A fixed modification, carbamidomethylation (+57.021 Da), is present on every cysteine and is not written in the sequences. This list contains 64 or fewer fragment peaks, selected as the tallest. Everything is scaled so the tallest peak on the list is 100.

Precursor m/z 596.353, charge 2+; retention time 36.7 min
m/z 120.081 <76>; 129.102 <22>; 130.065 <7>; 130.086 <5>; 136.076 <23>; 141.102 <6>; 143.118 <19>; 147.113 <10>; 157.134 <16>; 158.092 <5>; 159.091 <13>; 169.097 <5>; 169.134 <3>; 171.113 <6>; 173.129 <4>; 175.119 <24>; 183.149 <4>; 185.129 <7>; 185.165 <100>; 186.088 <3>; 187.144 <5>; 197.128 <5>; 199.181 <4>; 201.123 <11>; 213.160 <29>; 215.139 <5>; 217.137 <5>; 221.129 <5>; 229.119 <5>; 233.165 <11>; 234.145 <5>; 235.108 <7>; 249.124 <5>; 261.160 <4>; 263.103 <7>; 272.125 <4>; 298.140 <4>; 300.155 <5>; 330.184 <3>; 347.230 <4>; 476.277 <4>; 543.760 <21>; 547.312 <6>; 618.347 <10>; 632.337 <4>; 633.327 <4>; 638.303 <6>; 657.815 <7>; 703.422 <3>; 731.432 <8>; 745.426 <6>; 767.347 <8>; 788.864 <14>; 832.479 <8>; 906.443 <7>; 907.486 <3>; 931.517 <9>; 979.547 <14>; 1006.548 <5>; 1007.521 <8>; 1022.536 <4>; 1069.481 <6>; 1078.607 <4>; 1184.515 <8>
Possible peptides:
1. IVFTLAAEISK (prob. 0.99)
Mods: none; Calculated monoisotopic mass: 1190.6911 Da; Intensity explained: 55%; Neutral mass: 1190.691 Da
Peak labels: y1 147.113 | y2 234.145 | y3 347.230 | y4 476.277 | y5 547.312 | y6 618.347 | y7 731.432 | y8 832.479 | y9 979.547 | y10 1078.607 | b2 213.160 | y1-18 129.102 | y1-17 130.086 | a2 185.165 | int LA-28 157.134 | int IS-28 173.129 | int LA 185.129 | int TL-28 187.144 | int TL-18 197.128 | int IS 201.123 | int TL 215.139 | int FT-28 221.129 | int FT 249.124 | int AAE 272.125 | imm. F 120.081

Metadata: Proteins were proteolysed with trypsin. Measured on Q Exactive HF (HCD).